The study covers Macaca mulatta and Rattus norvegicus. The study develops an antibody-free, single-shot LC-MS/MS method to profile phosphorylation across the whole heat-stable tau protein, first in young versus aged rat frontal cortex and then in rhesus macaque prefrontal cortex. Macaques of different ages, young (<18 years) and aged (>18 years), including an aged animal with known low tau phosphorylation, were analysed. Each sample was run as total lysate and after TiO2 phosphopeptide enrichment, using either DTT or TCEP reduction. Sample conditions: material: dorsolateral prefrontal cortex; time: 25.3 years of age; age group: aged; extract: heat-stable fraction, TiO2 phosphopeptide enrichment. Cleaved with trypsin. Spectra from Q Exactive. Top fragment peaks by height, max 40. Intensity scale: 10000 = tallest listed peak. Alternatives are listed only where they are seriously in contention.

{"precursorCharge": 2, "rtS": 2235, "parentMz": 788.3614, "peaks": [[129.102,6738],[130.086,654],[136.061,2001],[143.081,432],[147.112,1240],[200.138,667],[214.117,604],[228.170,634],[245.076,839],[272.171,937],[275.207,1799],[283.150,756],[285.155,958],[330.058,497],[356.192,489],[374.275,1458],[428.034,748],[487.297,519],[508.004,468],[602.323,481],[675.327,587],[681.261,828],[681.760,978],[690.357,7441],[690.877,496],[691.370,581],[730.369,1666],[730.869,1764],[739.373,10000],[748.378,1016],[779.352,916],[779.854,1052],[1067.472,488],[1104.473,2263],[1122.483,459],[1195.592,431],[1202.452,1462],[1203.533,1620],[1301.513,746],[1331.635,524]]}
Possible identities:
* RGS[Phospho]MGSTGTATDVKK (prob. 85%)
* other (prob. 15%)
PTMs: phosphorylation on S3 | Calculated monoisotopic mass: 1574.7124 Da | Bond coverage: 4 of 14 | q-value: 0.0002 | Taxon: Macaca mulatta | Order not shown by the fragments: R1-S3, M4-D12
Assigned peaks: 739.373 = parent-98^2, 129.102 = y1-18, 1104.473 = b12-98, 275.207 = y2, 1203.533 = b13-98, 1202.452 = b12, 374.275 = y3, 147.112 = y1, 779.854 = parent-17^2, 779.352 = parent-18^2, 283.150 = b3-98, 1301.513 = b13, 130.086 = y1-17, 228.170 = VK internal, 1331.635 = b14-98, 1195.592 = y12